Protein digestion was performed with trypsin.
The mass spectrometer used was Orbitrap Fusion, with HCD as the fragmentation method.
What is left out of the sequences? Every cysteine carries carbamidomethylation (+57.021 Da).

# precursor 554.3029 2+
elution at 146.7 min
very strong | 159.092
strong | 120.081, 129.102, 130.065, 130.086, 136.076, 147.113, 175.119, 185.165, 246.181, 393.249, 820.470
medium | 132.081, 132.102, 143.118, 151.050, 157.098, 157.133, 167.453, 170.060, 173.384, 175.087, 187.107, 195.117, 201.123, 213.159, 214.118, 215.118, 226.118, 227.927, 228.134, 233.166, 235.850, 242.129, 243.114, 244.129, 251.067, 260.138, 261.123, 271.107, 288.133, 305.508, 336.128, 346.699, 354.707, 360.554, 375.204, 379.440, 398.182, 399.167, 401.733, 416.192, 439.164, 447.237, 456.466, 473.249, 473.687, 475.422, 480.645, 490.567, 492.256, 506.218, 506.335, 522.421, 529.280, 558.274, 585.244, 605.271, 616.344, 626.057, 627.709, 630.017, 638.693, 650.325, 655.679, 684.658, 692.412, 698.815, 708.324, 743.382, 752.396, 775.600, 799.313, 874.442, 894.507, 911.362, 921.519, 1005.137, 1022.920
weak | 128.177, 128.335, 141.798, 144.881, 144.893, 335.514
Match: WTQWIFVK
Confidence in the match: 99%
Could also be: -
Mods: none; Molecular formula: C57H78N12O11; Calculated mass: 1106.5913 Da; Precursor error: -0.0 ppm; Intensity explained: 38%; Bond coverage: 7 of 7; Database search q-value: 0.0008; Neutral mass: 1106.591 Da
Interpreted peaks: 120.081 = Imm-F; 129.102 = y1-H2O; 130.086 = y1-NH3; 147.113 = y1; 159.092 = Imm-W; 246.181 = y2; 260.138 = a2; 288.133 = b2; 393.249 = y3; 398.182 = b3-H2O; 399.167 = b3-NH3; 416.192 = b3; 447.237 = int WIF; 506.335 = y4; 529.280 = int TQWI; 585.244 = b4-NH3; 692.412 = y5; 820.470 = y6; 921.519 = y7